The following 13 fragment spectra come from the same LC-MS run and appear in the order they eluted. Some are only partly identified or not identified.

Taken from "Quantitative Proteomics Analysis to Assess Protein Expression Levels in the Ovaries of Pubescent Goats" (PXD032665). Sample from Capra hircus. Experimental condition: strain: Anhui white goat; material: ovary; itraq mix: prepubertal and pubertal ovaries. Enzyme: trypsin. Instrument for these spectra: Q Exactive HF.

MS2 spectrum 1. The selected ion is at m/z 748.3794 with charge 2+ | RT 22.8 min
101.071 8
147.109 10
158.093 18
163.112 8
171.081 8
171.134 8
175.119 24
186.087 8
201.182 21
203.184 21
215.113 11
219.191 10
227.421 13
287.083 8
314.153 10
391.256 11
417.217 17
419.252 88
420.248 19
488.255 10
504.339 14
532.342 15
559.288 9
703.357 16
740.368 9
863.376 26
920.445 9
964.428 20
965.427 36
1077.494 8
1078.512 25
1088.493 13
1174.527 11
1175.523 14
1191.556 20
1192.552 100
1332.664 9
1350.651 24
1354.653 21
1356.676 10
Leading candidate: (+304.21)-NLTC(+57.02)GSAAGQGR, confident
PTMs: an iTRAQ 8-plex tag on the N-terminus and carbamidomethylation on C4
Calculated mass: 1494.7516 Da
Share of listed intensity explained: 42%
Matched peaks:
ion	m/z
y_1	175.119
y_4	417.217
y_5	488.255
y_6	559.288
y_8	703.357
y_9	863.376
y_10	964.428
y_11	1077.494
b_1	419.252
b_2	532.342
y_1-NH3	158.093
y_2-NH3	215.113
b_6-NH3	920.445
a_1	391.256
a_2	504.339
GQ internal	186.087
immonium Q	101.071

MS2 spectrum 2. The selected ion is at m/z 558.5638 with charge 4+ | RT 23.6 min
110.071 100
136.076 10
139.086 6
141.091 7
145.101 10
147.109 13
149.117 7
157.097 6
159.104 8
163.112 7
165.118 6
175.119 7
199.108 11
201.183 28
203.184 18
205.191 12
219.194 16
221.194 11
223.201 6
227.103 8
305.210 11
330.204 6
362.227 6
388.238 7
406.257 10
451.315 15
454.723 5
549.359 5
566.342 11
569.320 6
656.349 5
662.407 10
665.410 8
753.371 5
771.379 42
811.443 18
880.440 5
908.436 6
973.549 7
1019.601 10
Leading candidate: (+304.21)-TYSDHPEK(+304.21)VDK(+304.21), confident
PTMs: an iTRAQ 8-plex tag on the N-terminus, an iTRAQ 8-plex tag on K8 and an iTRAQ 8-plex tag on K11
Calculated mass: 2230.2362 Da
Share of listed intensity explained: 55%
Matched peaks:
ion	m/z
y_1	451.315
y_2	566.342
y_3	665.410
y_4(2+)	549.359
y_6(2+)	662.407
b_1	406.257
b_2	569.320
b_3	656.349
b_4	771.379
b_5	908.436
b_5(2+)	454.723
b_4-H2O	753.371
a_5	880.440
PE-CO internal	199.108
PE internal	227.103
immonium H	110.071
immonium Y	136.076
intact tag	305.210

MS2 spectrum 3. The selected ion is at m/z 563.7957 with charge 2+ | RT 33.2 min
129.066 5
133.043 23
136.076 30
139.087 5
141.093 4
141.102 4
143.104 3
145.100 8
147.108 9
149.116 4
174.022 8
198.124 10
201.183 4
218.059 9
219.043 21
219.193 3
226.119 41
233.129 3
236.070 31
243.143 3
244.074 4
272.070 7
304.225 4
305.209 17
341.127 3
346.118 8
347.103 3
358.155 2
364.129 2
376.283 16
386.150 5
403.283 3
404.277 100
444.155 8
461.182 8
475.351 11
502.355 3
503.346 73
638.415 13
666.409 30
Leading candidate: (+304.21)-VVYPQC(+57.02)G, confident
PTMs: an iTRAQ 8-plex tag on the N-terminus and carbamidomethylation on C6
Calculated mass: 1125.5795 Da
Share of listed intensity explained: 77%
Matched peaks:
ion	m/z
y_2	236.070
y_3	364.129
y_4	461.182
b_1	404.277
b_2	503.346
b_3	666.409
y_2-H2O	218.059
y_3-H2O	346.118
y_3-NH3	347.103
y_4-NH3	444.155
a_1	376.283
a_2	475.351
a_3	638.415
PQ-CO internal	198.124
PQ internal	226.119
PQC(+57.02) internal	386.150
immonium C(cam)	133.043
immonium Y	136.076

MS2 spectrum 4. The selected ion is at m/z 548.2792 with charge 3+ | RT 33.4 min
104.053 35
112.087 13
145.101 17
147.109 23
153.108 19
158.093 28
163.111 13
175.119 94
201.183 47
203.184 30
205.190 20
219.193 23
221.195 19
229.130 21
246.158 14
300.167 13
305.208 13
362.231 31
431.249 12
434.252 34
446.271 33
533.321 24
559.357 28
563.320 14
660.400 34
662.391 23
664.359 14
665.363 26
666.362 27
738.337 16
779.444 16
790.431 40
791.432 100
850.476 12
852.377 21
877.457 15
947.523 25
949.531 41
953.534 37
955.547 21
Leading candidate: (+304.21)-GC(+57.02)TDNMTLTVAR, confident
PTMs: an iTRAQ 8-plex tag on the N-terminus and carbamidomethylation on C2
Calculated mass: 1641.8121 Da
Share of listed intensity explained: 43%
Matched peaks:
ion	m/z
y_1	175.119
y_2	246.158
y_4	446.271
y_5	559.357
y_6	660.400
y_7	791.432
b_1	362.231
b_4	738.337
b_5	852.377
y_1-NH3	158.093
y_2-NH3	229.130
immonium M	104.053
immonium R-NH3	112.087

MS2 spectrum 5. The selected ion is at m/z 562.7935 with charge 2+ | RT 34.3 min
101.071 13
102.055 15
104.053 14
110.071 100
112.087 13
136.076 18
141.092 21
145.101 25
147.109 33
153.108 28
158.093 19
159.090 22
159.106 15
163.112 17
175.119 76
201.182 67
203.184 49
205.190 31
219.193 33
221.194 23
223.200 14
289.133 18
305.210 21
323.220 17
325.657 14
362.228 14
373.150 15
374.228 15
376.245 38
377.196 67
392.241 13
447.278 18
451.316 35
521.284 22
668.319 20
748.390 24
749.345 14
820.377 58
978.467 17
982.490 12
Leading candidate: (+304.21)-AAWDAMR, possible
Matched peaks:
ion	m/z
y_1	175.119
y_3	377.196
y_6	749.345
b_1	376.245
b_4	748.390
y_1-NH3	158.093
y_2-NH3	289.133
AWD internal	373.150
immonium M	104.053
immonium R-NH3	112.087
immonium W	159.090
intact tag	305.210

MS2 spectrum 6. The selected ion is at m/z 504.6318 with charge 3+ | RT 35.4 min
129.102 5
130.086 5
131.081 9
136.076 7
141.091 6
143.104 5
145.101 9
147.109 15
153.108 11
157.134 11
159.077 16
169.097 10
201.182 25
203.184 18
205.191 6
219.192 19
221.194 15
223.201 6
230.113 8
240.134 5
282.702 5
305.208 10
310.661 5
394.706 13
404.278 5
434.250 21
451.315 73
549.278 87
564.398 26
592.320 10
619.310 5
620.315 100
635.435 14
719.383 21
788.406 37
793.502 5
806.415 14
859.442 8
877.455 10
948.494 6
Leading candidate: (+304.21)-EDAVSAALK(+304.21), confident
PTMs: an iTRAQ 8-plex tag on the N-terminus and an iTRAQ 8-plex tag on K9
Calculated mass: 1510.8816 Da
Share of listed intensity explained: 70%
Matched peaks:
ion	m/z
y_1	451.315
y_2	564.398
y_2(2+)	282.702
y_3	635.435
y_5	793.502
b_1	434.250
b_2	549.278
b_3	620.315
b_4	719.383
b_5	806.415
b_6	877.455
b_7	948.494
b_5-H2O	788.406
b_6-H2O	859.442
a_3	592.320
SA-CO internal	131.081
SA internal	159.077
SAA internal	230.113
intact tag	305.208

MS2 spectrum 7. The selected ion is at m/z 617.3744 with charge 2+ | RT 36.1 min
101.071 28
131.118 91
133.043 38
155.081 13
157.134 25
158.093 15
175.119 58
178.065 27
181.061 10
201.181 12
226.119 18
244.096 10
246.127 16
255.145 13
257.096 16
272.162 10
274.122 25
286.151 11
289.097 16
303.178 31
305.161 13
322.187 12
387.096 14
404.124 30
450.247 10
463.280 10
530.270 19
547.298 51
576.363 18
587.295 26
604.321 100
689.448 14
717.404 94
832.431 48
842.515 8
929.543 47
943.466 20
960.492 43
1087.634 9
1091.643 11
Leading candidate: (+304.21)-SALIIEQR, confident
PTMs: an iTRAQ 8-plex tag on the N-terminus
Calculated mass: 1232.7395 Da
Share of listed intensity explained: 18%
Matched peaks:
ion	m/z
y_1	175.119
y_2	303.178
y_7	842.515
b_2	463.280
b_3	576.363
b_4	689.448
y_1-NH3	158.093
y_2-NH3	286.151
immonium Q	101.071

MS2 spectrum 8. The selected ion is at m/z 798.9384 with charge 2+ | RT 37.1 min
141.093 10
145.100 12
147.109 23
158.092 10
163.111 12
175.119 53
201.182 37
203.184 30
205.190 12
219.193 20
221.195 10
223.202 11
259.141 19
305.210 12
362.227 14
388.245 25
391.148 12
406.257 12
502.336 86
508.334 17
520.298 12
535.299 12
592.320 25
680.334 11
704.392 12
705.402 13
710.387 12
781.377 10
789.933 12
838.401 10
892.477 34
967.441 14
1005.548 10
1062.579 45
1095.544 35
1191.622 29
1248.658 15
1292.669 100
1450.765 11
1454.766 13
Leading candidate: (+304.21)-TEGISTSDIITR, confident
PTMs: an iTRAQ 8-plex tag on the N-terminus
Calculated mass: 1595.8673 Da
Share of listed intensity explained: 49%
Matched peaks:
ion	m/z
y_1	175.119
y_4	502.336
y_6	704.392
y_8	892.477
y_9	1005.548
y_10	1062.579
y_11	1191.622
b_1	406.257
b_2	535.299
b_3	592.320
b_4	705.402
b_8	1095.544
y_1-NH3	158.092
y_2-NH3	259.141
precursor-H2O(2+)	789.933
STSD internal	391.148
intact tag	305.210

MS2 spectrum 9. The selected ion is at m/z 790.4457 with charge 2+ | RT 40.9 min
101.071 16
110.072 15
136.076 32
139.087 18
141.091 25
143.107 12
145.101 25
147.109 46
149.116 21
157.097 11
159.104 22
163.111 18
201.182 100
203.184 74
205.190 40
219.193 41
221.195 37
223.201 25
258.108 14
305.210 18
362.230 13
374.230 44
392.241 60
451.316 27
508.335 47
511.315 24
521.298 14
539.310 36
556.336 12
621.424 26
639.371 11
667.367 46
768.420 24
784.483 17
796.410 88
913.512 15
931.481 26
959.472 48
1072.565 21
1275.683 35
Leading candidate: (+304.21)-SFQEYLGK(+304.21), confident
PTMs: an iTRAQ 8-plex tag on the N-terminus and an iTRAQ 8-plex tag on K8
Calculated mass: 1578.8867 Da
Share of listed intensity explained: 49%
Matched peaks:
ion	m/z
y_1	451.316
y_2	508.335
y_3	621.424
y_4	784.483
y_5	913.512
y_6(2+)	521.298
b_1	392.241
b_2	539.310
b_3	667.367
b_4	796.410
b_5	959.472
b_6	1072.565
a_2	511.315
a_3	639.371
a_4	768.420
a_5	931.481
QE internal	258.108
immonium Q	101.071
immonium Y	136.076
intact tag	305.210

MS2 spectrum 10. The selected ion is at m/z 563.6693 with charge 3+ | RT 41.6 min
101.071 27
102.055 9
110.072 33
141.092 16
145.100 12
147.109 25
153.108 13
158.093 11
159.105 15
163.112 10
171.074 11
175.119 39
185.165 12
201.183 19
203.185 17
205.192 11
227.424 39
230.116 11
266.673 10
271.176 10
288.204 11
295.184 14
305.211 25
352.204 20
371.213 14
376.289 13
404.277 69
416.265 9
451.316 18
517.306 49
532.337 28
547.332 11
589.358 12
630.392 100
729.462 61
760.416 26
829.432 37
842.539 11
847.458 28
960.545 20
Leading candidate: (+304.21)-VQGGGGSLVITQIR, confident
PTMs: an iTRAQ 8-plex tag on the N-terminus
Calculated mass: 1687.9888 Da
Share of listed intensity explained: 63%
Matched peaks:
ion	m/z
y_1	175.119
y_2	288.204
y_3	416.265
y_4	517.306
y_5	630.392
y_6	729.462
y_7	842.539
b_1	404.277
b_2	532.337
b_3	589.358
b_6	760.416
b_7	847.458
b_8	960.545
y_1-NH3	158.093
y_2-NH3	271.176
b_7-H2O	829.432
a_1	376.289
immonium Q	101.071
intact tag	305.211

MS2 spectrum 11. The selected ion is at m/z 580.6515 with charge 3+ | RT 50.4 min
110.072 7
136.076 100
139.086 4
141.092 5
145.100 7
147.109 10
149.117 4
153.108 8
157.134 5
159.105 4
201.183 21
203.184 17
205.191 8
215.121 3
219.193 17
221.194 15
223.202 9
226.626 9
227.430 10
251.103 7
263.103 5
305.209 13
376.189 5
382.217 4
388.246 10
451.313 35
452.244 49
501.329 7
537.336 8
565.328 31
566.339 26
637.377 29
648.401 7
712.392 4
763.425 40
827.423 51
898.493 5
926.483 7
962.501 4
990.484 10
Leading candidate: (+304.21)-M(+15.99)LFDYLADK(+304.21), confident
PTMs: an iTRAQ 8-plex tag on the N-terminus, oxidation on M1 and an iTRAQ 8-plex tag on K9
Calculated mass: 1738.9425 Da
Share of listed intensity explained: 68%
Matched peaks:
ion	m/z
y_1	451.313
y_2	566.339
y_3	637.377
b_1	452.244
b_2	565.328
b_3	712.392
b_4	827.423
b_5	990.484
b_2-CH4SO	501.329
b_3-CH4SO	648.401
b_4-CH4SO	763.425
b_5-CH4SO	926.483
a_2	537.336
FD internal	263.103
immonium Y	136.076
intact tag	305.209

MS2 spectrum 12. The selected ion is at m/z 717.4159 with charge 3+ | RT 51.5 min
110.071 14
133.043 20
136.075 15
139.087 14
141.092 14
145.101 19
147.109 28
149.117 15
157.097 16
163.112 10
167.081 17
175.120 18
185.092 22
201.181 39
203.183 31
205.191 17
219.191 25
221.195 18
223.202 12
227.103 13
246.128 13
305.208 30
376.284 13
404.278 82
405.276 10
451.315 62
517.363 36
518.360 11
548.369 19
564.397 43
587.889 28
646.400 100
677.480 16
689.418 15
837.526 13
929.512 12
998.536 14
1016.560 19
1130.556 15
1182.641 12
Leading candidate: (+304.21)-VLEPEGSPSLC(+57.02)LLK(+304.21), confident
PTMs: an iTRAQ 8-plex tag on the N-terminus, carbamidomethylation on C11 and an iTRAQ 8-plex tag on K14
Calculated mass: 2149.2278 Da
Share of listed intensity explained: 55%
Matched peaks:
ion	m/z
y_1	451.315
y_2	564.397
y_3	677.480
b_1	404.278
b_2	517.363
b_3	646.400
b_6	929.512
b_7	1016.560
b_7-H2O	998.536
a_1	376.284
SP-CO internal	157.097
SP-H2O internal	167.081
SP internal	185.092
EP internal	227.103
immonium C(cam)	133.043
intact tag	305.208

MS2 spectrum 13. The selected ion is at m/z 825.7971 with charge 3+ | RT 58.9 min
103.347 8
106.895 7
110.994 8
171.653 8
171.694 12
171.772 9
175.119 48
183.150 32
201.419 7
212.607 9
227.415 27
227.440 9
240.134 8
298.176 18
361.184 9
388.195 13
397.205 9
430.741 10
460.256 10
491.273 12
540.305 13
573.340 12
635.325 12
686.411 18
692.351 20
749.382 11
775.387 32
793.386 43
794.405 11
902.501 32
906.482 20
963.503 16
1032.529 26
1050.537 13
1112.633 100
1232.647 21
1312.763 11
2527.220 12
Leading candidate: (+304.21)-GEGSGTLGSLSLPLSELLVADR, probable
PTMs: an iTRAQ 8-plex tag on the N-terminus
Calculated mass: 2474.3535 Da
Share of listed intensity explained: 70%
Matched peaks:
ion	m/z
y_1	175.119
y_3	361.184
y_4	460.256
y_5	573.340
y_6	686.411
y_8	902.501
y_10	1112.633
y_12	1312.763
b_2	491.273
b_4	635.325
b_5	692.351
b_6	793.386
b_7	906.482
b_8	963.503
b_9	1050.537
b_6-H2O	775.387
b_9-H2O	1032.529
b_11-H2O	1232.647
SLP internal	298.176
PLSEL internal	540.305